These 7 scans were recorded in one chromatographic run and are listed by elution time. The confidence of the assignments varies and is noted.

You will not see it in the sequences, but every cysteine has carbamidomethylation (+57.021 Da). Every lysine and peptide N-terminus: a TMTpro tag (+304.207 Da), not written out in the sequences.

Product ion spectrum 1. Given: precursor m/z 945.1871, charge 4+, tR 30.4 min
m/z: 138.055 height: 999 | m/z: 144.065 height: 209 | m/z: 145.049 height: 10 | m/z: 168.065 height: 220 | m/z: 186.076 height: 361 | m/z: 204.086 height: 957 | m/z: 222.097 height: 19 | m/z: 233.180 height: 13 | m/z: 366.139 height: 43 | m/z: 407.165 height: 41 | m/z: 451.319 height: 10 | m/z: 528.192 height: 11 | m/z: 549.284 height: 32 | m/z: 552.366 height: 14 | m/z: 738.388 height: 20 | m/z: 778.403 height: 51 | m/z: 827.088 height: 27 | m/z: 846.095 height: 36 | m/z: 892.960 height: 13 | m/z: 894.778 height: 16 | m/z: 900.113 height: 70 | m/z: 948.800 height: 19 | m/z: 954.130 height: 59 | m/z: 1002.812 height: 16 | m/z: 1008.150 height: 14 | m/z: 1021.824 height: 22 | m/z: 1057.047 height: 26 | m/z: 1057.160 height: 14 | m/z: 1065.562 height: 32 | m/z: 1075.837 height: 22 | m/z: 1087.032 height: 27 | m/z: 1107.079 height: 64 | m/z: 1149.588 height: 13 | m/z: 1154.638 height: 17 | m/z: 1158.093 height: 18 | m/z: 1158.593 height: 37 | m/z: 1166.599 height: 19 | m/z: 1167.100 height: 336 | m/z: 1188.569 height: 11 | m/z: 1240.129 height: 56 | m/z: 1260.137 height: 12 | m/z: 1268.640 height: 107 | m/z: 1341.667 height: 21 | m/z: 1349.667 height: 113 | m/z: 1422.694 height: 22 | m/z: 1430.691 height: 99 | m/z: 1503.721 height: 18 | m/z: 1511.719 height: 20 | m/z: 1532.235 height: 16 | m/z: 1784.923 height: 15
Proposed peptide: EDALN[+1647.6132]ETRESETK, 90%
Annotation: 451.319 = y1 | 552.366 = y2 | 1154.638 = y7 | 549.284 = b2 | 138.055 = HexNAc fragment | 144.065 = HexNAc fragment | 168.065 = HexNAc-2H2O | 186.076 = HexNAc-H2O | 204.086 = HexNAc | 366.139 = HexHexNAc | 528.192 = Hex2HexNAc | 778.403 = Y1^3 | 827.088 = Y1+Fuc^3 | 846.095 = Y2^3 | 894.778 = Y2+Fuc^3 | 900.113 = Y3^3 | 954.130 = Y4^3 | 1008.150 = Y5^3 | 1065.562 = Y0^2 | 1167.100 = Y1^2 | 1240.129 = Y1+Fuc^2 | 1268.640 = Y2^2 | 1341.667 = Y2+Fuc^2 | 1349.667 = Y3^2 | 1430.691 = Y4^2 | 1511.719 = Y5^2

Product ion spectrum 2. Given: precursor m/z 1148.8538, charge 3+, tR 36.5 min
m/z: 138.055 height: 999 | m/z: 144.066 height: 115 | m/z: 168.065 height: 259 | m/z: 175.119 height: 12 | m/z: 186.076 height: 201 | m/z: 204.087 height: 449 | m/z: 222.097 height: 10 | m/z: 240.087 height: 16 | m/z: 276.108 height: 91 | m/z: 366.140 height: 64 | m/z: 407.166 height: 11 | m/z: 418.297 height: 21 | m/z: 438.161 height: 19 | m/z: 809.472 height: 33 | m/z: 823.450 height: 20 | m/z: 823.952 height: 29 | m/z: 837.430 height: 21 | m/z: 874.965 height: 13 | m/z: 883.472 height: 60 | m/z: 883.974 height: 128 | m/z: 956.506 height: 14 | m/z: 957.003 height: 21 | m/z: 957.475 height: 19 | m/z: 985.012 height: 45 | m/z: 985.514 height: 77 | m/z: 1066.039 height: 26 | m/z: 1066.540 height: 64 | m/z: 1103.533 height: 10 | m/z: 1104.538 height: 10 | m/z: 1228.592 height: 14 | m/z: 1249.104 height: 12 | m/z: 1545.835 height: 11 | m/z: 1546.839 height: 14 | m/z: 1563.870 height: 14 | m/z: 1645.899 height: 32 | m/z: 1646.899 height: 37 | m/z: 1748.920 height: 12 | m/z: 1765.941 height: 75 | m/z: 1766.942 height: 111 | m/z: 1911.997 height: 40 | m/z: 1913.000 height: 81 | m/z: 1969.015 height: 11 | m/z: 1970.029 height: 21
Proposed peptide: LYLDHNNLTR carrying about 1882 Da of N-glycan of unsettled composition, 90%
Annotation: 175.119 = y1 | 418.297 = b1 | 809.472 = b4 | 138.055 = HexNAc fragment | 144.066 = HexNAc fragment | 168.065 = HexNAc-2H2O | 186.076 = HexNAc-H2O | 204.087 = HexNAc | 366.140 = HexHexNAc | 883.472 = Y1^2 | 956.506 = Y1+Fuc^2 | 985.012 = Y2^2 | 1066.039 = Y3^2 | 1765.941 = Y1 | 1911.997 = Y1+Fuc | 1969.015 = Y2 | 957.003 = Y1+Fuc^2 isotope | 985.514 = Y2^2 isotope | 1066.540 = Y3^2 isotope | 1766.942 = Y1 isotope | 1913.000 = Y1+Fuc isotope | 1970.029 = Y2 isotope

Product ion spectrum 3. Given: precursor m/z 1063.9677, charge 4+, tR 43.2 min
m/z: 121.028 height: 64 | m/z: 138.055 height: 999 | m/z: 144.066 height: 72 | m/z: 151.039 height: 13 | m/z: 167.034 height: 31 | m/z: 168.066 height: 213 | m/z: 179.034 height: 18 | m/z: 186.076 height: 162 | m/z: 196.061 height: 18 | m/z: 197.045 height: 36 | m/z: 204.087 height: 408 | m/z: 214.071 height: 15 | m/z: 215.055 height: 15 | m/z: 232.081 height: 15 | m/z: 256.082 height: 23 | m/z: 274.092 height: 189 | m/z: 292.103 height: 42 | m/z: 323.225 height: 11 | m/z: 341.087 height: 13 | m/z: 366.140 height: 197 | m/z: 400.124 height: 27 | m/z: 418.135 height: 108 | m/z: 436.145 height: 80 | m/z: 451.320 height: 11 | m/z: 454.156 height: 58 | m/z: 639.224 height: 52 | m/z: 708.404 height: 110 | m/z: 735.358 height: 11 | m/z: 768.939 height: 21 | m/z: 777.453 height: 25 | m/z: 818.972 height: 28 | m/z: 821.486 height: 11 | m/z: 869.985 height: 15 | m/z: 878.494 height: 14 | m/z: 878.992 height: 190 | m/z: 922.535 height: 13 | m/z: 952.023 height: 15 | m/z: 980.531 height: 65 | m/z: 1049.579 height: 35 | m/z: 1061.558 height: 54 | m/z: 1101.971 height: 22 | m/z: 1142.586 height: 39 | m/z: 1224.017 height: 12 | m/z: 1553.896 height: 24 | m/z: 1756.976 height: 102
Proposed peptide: GGNVTLPCK, glycosylated (about 2699 Da of glycan, composition uncertain), 90%
Annotation: 451.320 = y1 | 708.404 = y3 | 821.486 = y4 | 922.535 = y5 | 138.055 = HexNAc fragment | 144.066 = HexNAc fragment | 168.066 = HexNAc-2H2O | 186.076 = HexNAc-H2O | 204.087 = HexNAc | 274.092 = NeuAc-H2O | 292.103 = NeuAc | 366.140 = HexHexNAc | 777.453 = Y0^2 | 878.992 = Y1^2 | 980.531 = Y2^2 | 1061.558 = Y3^2 | 1142.586 = Y4^2 | 1553.896 = Y0 | 1756.976 = Y1

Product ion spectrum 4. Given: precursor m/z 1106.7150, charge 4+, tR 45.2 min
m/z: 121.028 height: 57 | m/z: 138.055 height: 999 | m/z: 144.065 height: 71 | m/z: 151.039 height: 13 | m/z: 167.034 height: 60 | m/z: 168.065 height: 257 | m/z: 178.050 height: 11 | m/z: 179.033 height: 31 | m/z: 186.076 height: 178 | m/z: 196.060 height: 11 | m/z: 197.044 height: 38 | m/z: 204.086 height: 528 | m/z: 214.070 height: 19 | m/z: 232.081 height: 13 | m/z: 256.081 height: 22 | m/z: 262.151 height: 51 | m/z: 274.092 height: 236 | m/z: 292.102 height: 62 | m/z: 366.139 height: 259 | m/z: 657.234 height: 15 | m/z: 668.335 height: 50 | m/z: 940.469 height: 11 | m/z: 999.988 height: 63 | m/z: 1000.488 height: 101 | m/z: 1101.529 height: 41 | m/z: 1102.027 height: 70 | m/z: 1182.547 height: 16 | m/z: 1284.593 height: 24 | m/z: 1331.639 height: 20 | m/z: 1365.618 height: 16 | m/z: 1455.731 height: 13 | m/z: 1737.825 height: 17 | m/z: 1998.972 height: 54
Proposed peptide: FENQTGFPPPDSR with an N-glycan of about 2628 Da, composition not settled, 90%
Annotation: 262.151 = y2 | 668.335 = y6 | 1101.529 = y10 | 138.055 = HexNAc fragment | 144.065 = HexNAc fragment | 168.065 = HexNAc-2H2O | 186.076 = HexNAc-H2O | 204.086 = HexNAc | 274.092 = NeuAc-H2O | 292.102 = NeuAc | 366.139 = HexHexNAc | 657.234 = HexHexNAcNeuAc | 999.988 = Y1^2 | 1182.547 = Y3^2 | 1998.972 = Y1 | 1000.488 = Y1^2 isotope

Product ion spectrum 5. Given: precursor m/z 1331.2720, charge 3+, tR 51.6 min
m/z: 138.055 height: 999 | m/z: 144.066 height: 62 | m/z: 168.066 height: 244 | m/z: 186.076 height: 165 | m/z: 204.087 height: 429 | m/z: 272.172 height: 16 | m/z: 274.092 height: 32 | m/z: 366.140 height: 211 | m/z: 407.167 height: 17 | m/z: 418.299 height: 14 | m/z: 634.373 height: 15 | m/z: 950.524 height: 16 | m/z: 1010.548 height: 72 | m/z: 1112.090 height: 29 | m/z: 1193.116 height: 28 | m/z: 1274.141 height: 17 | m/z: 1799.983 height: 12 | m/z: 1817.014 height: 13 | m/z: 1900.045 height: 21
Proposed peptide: ITDIENGSLANIPR, glycosylated (about 2175 Da of glycan, composition uncertain), 90%
Annotation: 272.172 = y2 | 418.299 = b1 | 634.373 = b3 | 138.055 = HexNAc fragment | 144.066 = HexNAc fragment | 168.066 = HexNAc-2H2O | 186.076 = HexNAc-H2O | 204.087 = HexNAc | 366.140 = HexHexNAc | 1010.548 = Y1^2 | 1112.090 = Y2^2 | 1193.116 = Y3^2 | 1274.141 = Y4^2 | 1817.014 = Y0

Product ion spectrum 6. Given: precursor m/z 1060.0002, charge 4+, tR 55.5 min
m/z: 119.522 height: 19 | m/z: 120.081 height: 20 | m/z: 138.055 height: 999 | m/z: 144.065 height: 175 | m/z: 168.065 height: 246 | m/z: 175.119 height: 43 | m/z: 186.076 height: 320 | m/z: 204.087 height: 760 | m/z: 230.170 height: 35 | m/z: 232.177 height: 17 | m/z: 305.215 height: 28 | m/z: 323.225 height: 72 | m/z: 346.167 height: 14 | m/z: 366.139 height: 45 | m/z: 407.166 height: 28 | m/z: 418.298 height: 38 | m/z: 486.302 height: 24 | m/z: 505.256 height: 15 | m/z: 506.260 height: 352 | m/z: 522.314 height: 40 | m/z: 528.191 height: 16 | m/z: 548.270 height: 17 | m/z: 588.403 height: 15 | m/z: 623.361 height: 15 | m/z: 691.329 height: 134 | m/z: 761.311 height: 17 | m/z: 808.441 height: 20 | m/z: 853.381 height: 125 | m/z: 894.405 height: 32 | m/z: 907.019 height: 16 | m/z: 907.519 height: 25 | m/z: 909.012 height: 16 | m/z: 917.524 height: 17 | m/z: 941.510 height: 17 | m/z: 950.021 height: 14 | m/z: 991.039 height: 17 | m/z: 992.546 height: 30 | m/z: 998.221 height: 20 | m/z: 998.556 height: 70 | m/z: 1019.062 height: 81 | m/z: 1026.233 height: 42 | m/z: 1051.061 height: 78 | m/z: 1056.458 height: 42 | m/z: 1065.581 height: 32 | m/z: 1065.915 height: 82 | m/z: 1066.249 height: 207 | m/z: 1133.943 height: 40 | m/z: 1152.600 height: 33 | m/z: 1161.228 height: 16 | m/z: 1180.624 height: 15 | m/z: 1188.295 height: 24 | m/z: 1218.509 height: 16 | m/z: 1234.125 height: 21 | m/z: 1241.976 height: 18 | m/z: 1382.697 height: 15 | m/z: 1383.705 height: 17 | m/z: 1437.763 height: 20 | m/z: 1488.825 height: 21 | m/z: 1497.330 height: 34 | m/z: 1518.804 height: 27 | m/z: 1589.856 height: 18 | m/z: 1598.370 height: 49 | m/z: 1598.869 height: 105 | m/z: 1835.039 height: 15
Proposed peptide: unassigned

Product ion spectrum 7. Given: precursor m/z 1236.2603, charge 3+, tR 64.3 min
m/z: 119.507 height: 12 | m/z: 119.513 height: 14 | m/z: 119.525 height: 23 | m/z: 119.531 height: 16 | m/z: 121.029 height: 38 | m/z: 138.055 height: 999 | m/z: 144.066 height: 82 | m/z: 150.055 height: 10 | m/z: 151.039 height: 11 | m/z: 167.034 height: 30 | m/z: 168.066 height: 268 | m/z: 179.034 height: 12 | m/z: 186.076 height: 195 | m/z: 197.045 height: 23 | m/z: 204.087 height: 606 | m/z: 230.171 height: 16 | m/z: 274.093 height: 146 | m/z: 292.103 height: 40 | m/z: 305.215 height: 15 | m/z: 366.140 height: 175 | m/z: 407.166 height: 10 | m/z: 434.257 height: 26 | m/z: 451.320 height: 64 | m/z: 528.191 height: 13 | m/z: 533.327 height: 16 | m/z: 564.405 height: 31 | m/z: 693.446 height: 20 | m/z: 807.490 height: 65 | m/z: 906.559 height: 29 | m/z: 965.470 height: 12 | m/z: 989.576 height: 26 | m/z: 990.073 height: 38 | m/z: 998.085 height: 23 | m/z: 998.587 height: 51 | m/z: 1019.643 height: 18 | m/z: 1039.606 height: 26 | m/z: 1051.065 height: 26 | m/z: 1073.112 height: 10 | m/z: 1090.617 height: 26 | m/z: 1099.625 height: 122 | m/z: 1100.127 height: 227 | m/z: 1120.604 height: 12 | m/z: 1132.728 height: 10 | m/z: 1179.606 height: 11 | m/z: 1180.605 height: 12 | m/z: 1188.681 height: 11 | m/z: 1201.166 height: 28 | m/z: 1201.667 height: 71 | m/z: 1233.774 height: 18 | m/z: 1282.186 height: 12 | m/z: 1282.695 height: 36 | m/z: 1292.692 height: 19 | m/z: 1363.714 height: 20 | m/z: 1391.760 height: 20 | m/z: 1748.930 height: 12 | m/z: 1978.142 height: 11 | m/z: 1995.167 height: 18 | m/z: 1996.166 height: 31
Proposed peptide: EVN[+1710.5977]DTLLVNELK at M+1, 90%
Annotation: 451.320 = y1 | 564.405 = y2 | 693.446 = y3 | 807.490 = y4 | 906.559 = y5 | 1019.643 = y6 | 1132.728 = y7 | 1233.774 = y8 | 434.257 = b1 | 533.327 = b2 | 1188.681 = b8 | 138.055 = HexNAc fragment | 144.066 = HexNAc fragment | 168.066 = HexNAc-2H2O | 186.076 = HexNAc-H2O | 204.087 = HexNAc | 274.093 = NeuAc-H2O | 292.103 = NeuAc | 366.140 = HexHexNAc | 528.191 = Hex2HexNAc | 998.085 = Y0^2 | 1099.625 = Y1^2 | 1201.166 = Y2^2 | 1282.186 = Y3^2 | 1995.167 = Y0 | 305.215 = cleaved tag | 998.587 = Y0^2 isotope | 1100.127 = Y1^2 isotope | 1201.667 = Y2^2 isotope | 1282.695 = Y3^2 isotope | 1996.166 = Y0 isotope

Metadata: Material from Homo sapiens was analysed. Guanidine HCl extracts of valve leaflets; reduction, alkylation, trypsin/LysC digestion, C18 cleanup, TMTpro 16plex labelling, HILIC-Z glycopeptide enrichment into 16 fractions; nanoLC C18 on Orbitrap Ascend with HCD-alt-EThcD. The sample: material: aortic valve leaflet; extract: guanidine HCl extract, glycopeptide enriched (HILIC-Z); multiplexed groups: control valve, noncalcified and calcified regions of diseased valve, pooled reference. The enzyme used for digestion was trypsin. Instrument: Orbitrap Ascend; fragmentation: HCD.